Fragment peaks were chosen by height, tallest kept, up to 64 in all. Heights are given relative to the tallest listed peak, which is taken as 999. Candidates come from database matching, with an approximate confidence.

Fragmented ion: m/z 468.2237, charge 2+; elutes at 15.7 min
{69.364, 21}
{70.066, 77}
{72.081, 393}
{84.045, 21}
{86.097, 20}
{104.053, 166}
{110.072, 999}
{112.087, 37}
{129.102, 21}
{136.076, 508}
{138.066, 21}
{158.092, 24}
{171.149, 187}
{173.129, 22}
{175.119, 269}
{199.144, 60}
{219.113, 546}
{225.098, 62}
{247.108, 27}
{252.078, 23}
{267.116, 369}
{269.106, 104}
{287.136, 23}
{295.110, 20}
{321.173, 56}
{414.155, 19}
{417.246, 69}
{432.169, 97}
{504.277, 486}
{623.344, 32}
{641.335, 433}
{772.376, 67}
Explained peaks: 84.045 E-H2O immonium, 86.097 L/I immonium, 104.053 M immonium, 110.072 H immonium, 112.087 R-NH3 immonium, 136.076 Y immonium, 158.092 y1-NH3, 175.119 y1, 225.098 HS internal, 267.116 a2, 269.106 MH internal, 287.136 y2-NH3, 295.110 b2, 321.173 y5++, 414.155 b3-H2O, 417.246 y3, 432.169 b3, 504.277 y4, 641.335 y5, 772.376 y6
Best hit: YMHSLER
Confidence: firm, 99%
Modified residues: none
Monoisotopic mass: 934.4331 Da
Precursor mass error: -0.3 ppm
Matched intensity: 73%
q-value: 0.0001
Protein: Glycine dehydrogenase (decarboxylating) (gcvP, Q8XD33)
Order not fixed by the main ion series: L5-E6

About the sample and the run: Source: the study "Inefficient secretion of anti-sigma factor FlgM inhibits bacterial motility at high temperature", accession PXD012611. Source species: Escherichia coli. Experimental condition: run type: fraction series; material: cells; pool: peptides of all growth temperatures (37°C and 42°C); extract: high pH reversed-phase peptide fraction. Proteolysis: trypsin. Instrument of acquisition: Q Exactive.